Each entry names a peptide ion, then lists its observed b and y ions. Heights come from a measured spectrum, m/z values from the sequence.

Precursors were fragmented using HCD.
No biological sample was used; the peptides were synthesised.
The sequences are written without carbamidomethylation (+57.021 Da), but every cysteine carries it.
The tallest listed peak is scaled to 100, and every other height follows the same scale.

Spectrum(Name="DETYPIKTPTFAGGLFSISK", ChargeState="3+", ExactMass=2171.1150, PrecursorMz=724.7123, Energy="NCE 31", peaks=[(808.456, 100.0, "y8"), (245.077, 78.2, "b2"), (346.124, 70.7, "b3"), (832.475, 64.5, "y16++"), (948.467, 62.1, "b8"), (879.493, 46.5, "y9"), (1224.662, 42.2, "y12"), (581.329, 32.3, "y5"), (234.145, 26.3, "y2"), (751.435, 26.0, "y7"), (147.113, 23.8, "y1"), (727.406, 22.2, "y14++"), (1026.562, 21.8, "y10"), (434.261, 21.6, "y4"), (1325.710, 17.9, "y13"), (914.006, 12.7, "y17++"), (1146.568, 12.5, "b10"), (347.229, 8.8, "y3"), (964.530, 8.6, "y18++"), (509.188, 8.5, "b4"), (612.835, 7.8, "y12++"), (1127.609, 7.2, "y11"), (1013.512, 4.7, "b19++"), (694.413, 4.0, "y6"), (847.420, 3.7, "b7"), (663.359, 3.6, "y13++")])

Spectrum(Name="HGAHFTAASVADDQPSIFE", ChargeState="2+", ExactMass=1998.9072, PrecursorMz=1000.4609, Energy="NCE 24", peaks=[(1408.624, 100.0, "b14"), (592.298, 83.3, "y5"), (926.934, 64.7, "b18++"), (853.400, 57.7, "b17++"), (704.816, 55.1, "b14++"), (796.858, 42.5, "b16++"), (753.342, 20.2, "b15++"), (979.474, 19.8, "b10"), (1280.565, 18.0, "b13"), (793.374, 12.1, "b8"), (1050.512, 12.1, "b11"), (1165.538, 11.0, "b12"), (1021.447, 10.2, "y9"), (722.337, 10.1, "b7"), (835.383, 9.2, "y7"), (295.129, 7.5, "y2"), (720.356, 5.7, "y6"), (525.759, 5.6, "b11++"), (1207.548, 5.0, "y11"), (651.300, 4.7, "b6"), (550.252, 4.1, "b5"), (1120.516, 4.1, "y10"), (403.184, 3.7, "b4"), (1705.793, 3.7, "b17"), (640.786, 3.5, "b13++")])

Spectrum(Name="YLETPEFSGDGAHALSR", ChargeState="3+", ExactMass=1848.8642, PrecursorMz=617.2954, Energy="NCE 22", peaks=[(672.321, 100.0, "y13++"), (787.366, 47.9, "y15++"), (722.844, 32.7, "y14++"), (277.155, 29.4, "b2"), (507.245, 15.9, "b4"), (406.197, 11.1, "b3"), (559.273, 5.4, "y11++"), (843.908, 4.4, "y16++"), (485.739, 3.2, "y10++"), (623.794, 3.1, "y12++"), (711.390, 2.9, "y7"), (970.470, 2.4, "y10"), (883.438, 1.9, "y9"), (442.223, 1.9, "y9++"), (356.198, 1.8, "y7++"), (1117.538, 1.8, "y11"), (446.272, 1.5, "y4"), (826.417, 1.5, "y8"), (583.331, 1.1, "y5"), (375.235, 0.8, "y3"), (262.151, 0.7, "y2"), (292.169, 0.7, "y5++"), (175.119, 0.6, "y1"), (413.712, 0.5, "y8++"), (880.409, 0.5, "b7"), (733.340, 0.3, "b6"), (1343.634, 0.2, "y13"), (1246.581, 0.2, "y12"), (1139.489, 0.2, "b10"), (327.688, 0.2, "y6++")])

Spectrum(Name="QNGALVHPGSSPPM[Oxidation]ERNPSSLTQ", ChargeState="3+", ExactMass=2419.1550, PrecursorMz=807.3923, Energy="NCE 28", peaks=[(147.076, 100.0, "y1"), (248.124, 96.6, "y2"), (720.379, 16.1, "b7"), (686.830, 15.3, "y12++"), (243.109, 14.7, "b2"), (1030.484, 11.8, "b20++"), (850.899, 10.7, "y16++"), (1087.026, 9.8, "b21++"), (1089.534, 8.3, "y21++"), (802.373, 8.0, "y15++"), (919.429, 7.2, "y17++"), (1372.653, 6.7, "y12"), (632.325, 6.5, "y6"), (1048.517, 5.8, "b11"), (1145.570, 5.0, "b12")])

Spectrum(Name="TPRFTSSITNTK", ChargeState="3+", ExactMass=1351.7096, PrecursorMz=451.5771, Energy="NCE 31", peaks=[(463.251, 100.0, "y4"), (147.113, 49.3, "y1"), (576.335, 34.7, "y5"), (663.367, 33.4, "y6"), (248.160, 30.9, "y2"), (626.338, 29.9, "y11++"), (777.389, 27.8, "b7"), (362.203, 27.8, "y3"), (603.325, 22.0, "b5"), (690.357, 15.0, "b6"), (502.277, 14.3, "b4"), (750.399, 13.6, "y7")])

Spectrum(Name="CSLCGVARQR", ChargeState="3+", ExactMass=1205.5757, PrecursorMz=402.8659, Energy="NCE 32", peaks=[(423.722, 100.0, "y7++"), (523.780, 75.9, "y9++"), (480.264, 70.9, "y8++"), (343.706, 39.9, "y6++"), (175.119, 26.2, "y1"), (248.070, 6.9, "b2"), (303.178, 5.8, "y2"), (530.316, 4.1, "y4"), (265.662, 4.1, "y4++"), (315.196, 3.4, "y5++"), (686.406, 3.3, "y6"), (846.436, 3.0, "y7"), (361.154, 2.0, "b3"), (230.143, 1.1, "y3++")])

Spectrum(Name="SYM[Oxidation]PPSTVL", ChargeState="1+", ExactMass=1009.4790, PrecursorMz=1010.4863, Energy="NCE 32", peaks=[(613.356, 100.0, "y6"), (516.303, 6.4, "y5"), (398.138, 3.6, "b3"), (760.391, 2.2, "y7"), (780.323, 1.9, "b7"), (251.103, 1.6, "b2"), (879.392, 1.4, "b8"), (592.244, 0.9, "b5"), (495.191, 0.8, "b4"), (231.170, 0.6, "y2"), (332.218, 0.3, "y3")])

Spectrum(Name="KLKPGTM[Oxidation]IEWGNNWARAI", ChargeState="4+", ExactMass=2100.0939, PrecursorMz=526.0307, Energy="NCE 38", peaks=[(430.277, 100.0, "y4"), (616.357, 28.8, "y5"), (359.240, 20.5, "y3"), (242.186, 11.4, "b2"), (730.399, 11.3, "y6"), (386.723, 9.0, "b7++"), (370.281, 8.4, "b3"), (132.102, 8.3, "y1"), (507.786, 4.6, "b9++"), (203.139, 4.1, "y2"), (1014.565, 4.0, "b9"), (772.439, 3.8, "b7"), (443.265, 2.9, "b8++"), (600.826, 2.1, "b10++"), (686.358, 2.1, "b12++"), (308.682, 1.3, "y5++"), (365.703, 1.1, "y6++")])

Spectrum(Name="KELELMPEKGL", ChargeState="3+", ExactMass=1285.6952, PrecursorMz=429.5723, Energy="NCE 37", peaks=[(317.218, 100.0, "y3"), (132.102, 84.5, "y1"), (543.314, 75.6, "y5"), (613.356, 68.1, "b5"), (258.145, 43.0, "b2"), (371.229, 40.9, "b3"), (272.160, 36.5, "y5++"), (500.271, 25.2, "b4"), (446.261, 20.1, "y4")])

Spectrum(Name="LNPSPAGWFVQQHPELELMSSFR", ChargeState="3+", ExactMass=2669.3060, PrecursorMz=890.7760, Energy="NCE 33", peaks=[(1208.598, 100.0, "y10"), (228.134, 68.1, "b2"), (1130.054, 61.6, "y19++"), (1046.010, 45.7, "y17++"), (924.459, 42.8, "y15++"), (1345.657, 32.0, "y11"), (1081.528, 26.1, "y18++"), (850.925, 25.1, "y14++"), (1222.097, 18.3, "y21++"), (740.376, 15.5, "y6"), (1131.554, 14.9, "b20++"), (982.503, 14.8, "y8"), (1017.499, 13.6, "y16++"), (604.803, 13.4, "y10++"), (1173.570, 13.2, "y20++"), (1473.715, 13.1, "y12"), (175.119, 12.9, "y1"), (1601.774, 12.4, "y13"), (627.292, 12.1, "y5"), (869.419, 11.8, "y7"), (673.332, 10.4, "y11++"), (496.251, 10.4, "y4"), (801.391, 10.1, "y13++"), (325.187, 9.1, "b3"), (1111.545, 7.3, "y9"), (409.219, 5.1, "y3"), (1847.911, 4.6, "y15"), (1700.842, 4.4, "y14"), (970.478, 3.1, "b9"), (1175.070, 2.8, "b21++"), (322.187, 2.8, "y2"), (737.361, 2.7, "y12++")])

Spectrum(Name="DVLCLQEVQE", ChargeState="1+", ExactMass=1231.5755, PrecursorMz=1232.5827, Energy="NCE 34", peaks=[(488.217, 100.0, "b4"), (328.187, 86.4, "b3"), (215.103, 65.6, "b2"), (858.403, 42.8, "b7"), (601.301, 40.9, "b5"), (276.119, 19.5, "y2"), (729.360, 17.0, "b6"), (375.187, 10.2, "y3"), (632.289, 6.3, "y5"), (957.471, 4.3, "b8"), (148.060, 0.8, "y1")])

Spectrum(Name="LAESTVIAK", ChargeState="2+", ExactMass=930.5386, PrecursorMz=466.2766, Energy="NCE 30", peaks=[(747.425, 100.0, "y7"), (185.128, 69.5, "b2"), (147.113, 68.0, "y1"), (818.462, 67.2, "y8"), (618.382, 33.9, "y6"), (331.234, 20.3, "y3"), (218.150, 17.5, "y2"), (531.350, 7.0, "y5"), (601.319, 6.4, "b6"), (430.302, 6.0, "y4"), (409.735, 4.5, "y8++")])

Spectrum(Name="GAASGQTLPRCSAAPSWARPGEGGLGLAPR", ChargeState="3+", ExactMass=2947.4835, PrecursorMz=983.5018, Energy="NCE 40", peaks=[(1023.558, 100.0, "y11"), (175.119, 38.0, "y1"), (740.441, 32.5, "y8"), (272.172, 28.3, "y2"), (200.103, 23.8, "b3"), (129.066, 22.4, "b2"), (963.474, 20.7, "b19++"), (926.505, 19.4, "y10"), (287.135, 19.0, "b4"), (810.934, 16.7, "y16++"), (1247.106, 15.3, "b26++"), (573.263, 12.9, "b7"), (1005.502, 12.2, "y20++"), (925.487, 11.1, "y19++"), (512.283, 10.7, "y11++"), (1303.648, 10.6, "b27++"), (344.156, 8.5, "b5"), (513.314, 7.1, "y5"), (939.501, 6.8, "b10"), (172.108, 5.1, "y3++"), (550.269, 4.9, "b11++")])